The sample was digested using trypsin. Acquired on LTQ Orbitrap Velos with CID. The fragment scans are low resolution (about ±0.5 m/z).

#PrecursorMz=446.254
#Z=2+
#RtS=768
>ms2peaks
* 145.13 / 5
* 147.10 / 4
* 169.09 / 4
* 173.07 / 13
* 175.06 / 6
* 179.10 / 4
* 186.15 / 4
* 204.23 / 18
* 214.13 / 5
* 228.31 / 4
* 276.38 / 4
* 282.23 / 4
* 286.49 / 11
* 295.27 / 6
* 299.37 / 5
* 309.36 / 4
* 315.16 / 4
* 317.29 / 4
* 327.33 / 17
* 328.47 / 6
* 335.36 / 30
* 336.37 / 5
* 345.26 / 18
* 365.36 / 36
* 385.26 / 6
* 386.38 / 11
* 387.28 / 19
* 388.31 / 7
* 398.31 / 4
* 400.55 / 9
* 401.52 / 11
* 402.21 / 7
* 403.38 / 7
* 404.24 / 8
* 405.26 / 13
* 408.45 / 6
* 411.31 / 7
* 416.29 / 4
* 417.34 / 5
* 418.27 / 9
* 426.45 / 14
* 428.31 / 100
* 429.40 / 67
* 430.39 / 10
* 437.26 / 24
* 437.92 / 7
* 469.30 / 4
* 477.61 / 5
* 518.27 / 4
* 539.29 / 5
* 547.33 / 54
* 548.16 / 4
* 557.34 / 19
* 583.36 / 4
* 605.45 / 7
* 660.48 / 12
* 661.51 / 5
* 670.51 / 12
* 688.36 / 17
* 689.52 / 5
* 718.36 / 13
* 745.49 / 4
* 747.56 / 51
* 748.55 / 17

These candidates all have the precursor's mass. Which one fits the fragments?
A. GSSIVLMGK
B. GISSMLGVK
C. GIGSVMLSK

Which one? A, GSSIVLMGK.

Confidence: firm, 99%
Assignments: y1+ (147.10), y3+ (335.36), y5+ (547.33), y6+ (660.48), y7+ (747.56), b2+ (145.13), b4+ (345.26), b6+ (557.34), b7+ (688.36), b8+ (745.49), y2-H2O+ (186.15), y7-H2O++ (365.36), b3-H2O+ (214.13), b4-H2O+ (327.33), b6-H2O+ (539.29), b7-H2O+ (670.51), y2+ or a3+ (204.23), precursor-H2O++ (437.26), y5+ isotope (548.16), y6+ isotope (661.51), b7+ isotope (689.52), y7+ isotope (748.55)